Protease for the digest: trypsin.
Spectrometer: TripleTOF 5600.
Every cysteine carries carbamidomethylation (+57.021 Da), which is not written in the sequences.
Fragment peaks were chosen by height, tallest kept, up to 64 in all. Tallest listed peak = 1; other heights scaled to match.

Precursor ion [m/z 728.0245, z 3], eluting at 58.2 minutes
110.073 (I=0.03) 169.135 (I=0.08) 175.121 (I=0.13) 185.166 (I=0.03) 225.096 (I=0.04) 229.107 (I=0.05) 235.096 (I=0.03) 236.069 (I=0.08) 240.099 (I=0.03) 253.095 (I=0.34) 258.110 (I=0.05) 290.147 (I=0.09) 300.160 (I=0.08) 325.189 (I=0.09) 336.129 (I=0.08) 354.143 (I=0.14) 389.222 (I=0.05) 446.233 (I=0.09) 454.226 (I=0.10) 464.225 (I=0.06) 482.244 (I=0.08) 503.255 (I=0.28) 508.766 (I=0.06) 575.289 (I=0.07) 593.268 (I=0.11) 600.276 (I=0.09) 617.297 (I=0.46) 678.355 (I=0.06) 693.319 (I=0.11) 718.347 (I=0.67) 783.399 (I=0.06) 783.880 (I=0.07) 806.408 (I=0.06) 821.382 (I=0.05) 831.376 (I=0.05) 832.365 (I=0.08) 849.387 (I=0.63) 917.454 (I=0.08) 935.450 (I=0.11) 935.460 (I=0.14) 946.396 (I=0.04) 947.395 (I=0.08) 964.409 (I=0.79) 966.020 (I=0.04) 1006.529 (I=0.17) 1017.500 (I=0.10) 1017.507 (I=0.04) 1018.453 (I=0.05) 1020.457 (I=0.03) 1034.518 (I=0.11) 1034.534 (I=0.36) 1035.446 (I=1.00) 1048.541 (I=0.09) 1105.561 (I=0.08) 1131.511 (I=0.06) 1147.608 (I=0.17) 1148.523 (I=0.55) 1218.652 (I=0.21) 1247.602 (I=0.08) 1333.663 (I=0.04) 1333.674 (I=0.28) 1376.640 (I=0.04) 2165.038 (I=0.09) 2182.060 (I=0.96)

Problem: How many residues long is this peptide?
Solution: Residues: 20.

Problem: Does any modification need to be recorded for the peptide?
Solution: Yes, the following: deamidation on Q8.

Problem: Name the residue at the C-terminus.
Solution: Arginine, i.e. R.

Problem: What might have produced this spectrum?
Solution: DHTKPVQQ(+0.98)VLADMTNGGVDR, probability 95%

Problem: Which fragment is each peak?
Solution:
110.073 → H immonium
175.121 → y1
225.096 → a2
253.095 → b2
258.110 → internal-QQ(+0.98)
290.147 → y2
325.189 → internal-PVQ
336.129 → b3-18
354.143 → b3
446.233 → y4
454.226 → internal-PVQQ(+0.98)
464.225 → b4-18
482.244 → b4
503.255 → y5
508.766 → b9-18(2+)
600.276 → y6-17
617.297 → y6
678.355 → b6
718.347 → y7
783.399 → b14(2+)
806.408 → b7
831.376 → y8-18
832.365 → y8-17
849.387 → y8
917.454 → b8-18
935.460 → b8
946.396 → y9-18
947.395 → y9-17
964.409 → y9
1006.529 → a9
1017.500 → b9-17
1034.534 → b9
1035.446 → y10
1131.511 → y11-17
1147.608 → b10
1148.523 → y11
1218.652 → b11
1247.602 → y12
1333.674 → b12
1376.640 → y13
2182.060 → p

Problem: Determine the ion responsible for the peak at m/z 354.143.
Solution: The peak at m/z 354.143 belongs to b3, i.e. the first 3 residues (DHT), charge 1+.